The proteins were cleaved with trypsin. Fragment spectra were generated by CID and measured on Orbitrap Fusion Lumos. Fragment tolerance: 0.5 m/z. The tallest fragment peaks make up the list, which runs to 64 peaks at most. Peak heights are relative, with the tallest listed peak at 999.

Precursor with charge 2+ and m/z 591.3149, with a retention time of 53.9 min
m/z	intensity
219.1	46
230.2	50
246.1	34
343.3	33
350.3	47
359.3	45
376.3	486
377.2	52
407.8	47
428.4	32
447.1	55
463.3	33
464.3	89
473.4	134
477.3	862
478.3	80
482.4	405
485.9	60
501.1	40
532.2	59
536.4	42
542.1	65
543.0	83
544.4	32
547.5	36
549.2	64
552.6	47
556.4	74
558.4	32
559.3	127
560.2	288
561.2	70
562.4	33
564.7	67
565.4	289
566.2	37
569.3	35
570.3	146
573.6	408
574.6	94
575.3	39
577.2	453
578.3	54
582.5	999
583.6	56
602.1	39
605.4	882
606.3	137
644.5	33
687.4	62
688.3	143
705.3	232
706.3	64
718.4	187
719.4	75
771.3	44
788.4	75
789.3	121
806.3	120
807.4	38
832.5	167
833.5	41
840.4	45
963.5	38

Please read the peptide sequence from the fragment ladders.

The precursor at m/z 591.3149, charge 2+, has a neutral mass of 1180.615 Da.

y series (read from the C-terminus; start 19.018, water plus a proton):
y1 376.3: +357.3 = K(+229.16)
y2 477.3: +101.0 = T
y3 605.4: +128.1 = Q
y4 718.4: +113.0 = L/I
y5 832.5: +114.1 = N
y6 963.5: +131.0 = M
MH+ - last y ion: 218.1 = a gap (could be A + F, or A + M(+15.99), or M + S, in either order)

Beginning at a proton (1.007), read the b ions from the N-terminus:
b2 219.1: +218.1 = a gap (could be A + F, or A + M(+15.99), or M + S, in either order)
b4 464.3: +245.2 = a gap (could be M + N, in either order)
b5 577.2: +112.9 = L/I
b6 705.3: +128.1 = Q
b7 806.3: +101.0 = T
The last b ion falls 357.3 short of MH+ minus water, which corresponds to K(+229.16)

From these steps alone: [218.1]MNLQTK(tmt). L is written for L/I.

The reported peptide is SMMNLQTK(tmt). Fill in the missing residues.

- SM: calculated 218.073, observed 218.1
The peptide's calculated mass is 1180.615 Da.

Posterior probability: 99%
Annotation: 219.1 [b2], 359.3 [y1-NH3], 376.3 [y1], 377.2 [y1 iso1], 447.1 [b4-NH3], 464.3 [b4], 473.4 [y6-H2O++], 477.3 [y2], 478.3 [y2 iso1], 482.4 [y6++], 549.2 [a5], 559.3 [b5-H2O], 560.2 [b5-NH3], 561.2 [b5-NH3 iso1], 577.2 [b5], 578.3 [b5 iso1], 582.5 [parent-H2O++], 605.4 [y3], 606.3 [y3 iso1], 688.3 [b6-NH3], 705.3 [b6], 706.3 [b6 iso1], 718.4 [y4], 719.4 [y4 iso1], 788.4 [b7-H2O], 789.3 [b7-NH3], 806.3 [b7], 807.4 [b7 iso1], 832.5 [y5], 833.5 [y5 iso1], 963.5 [y6]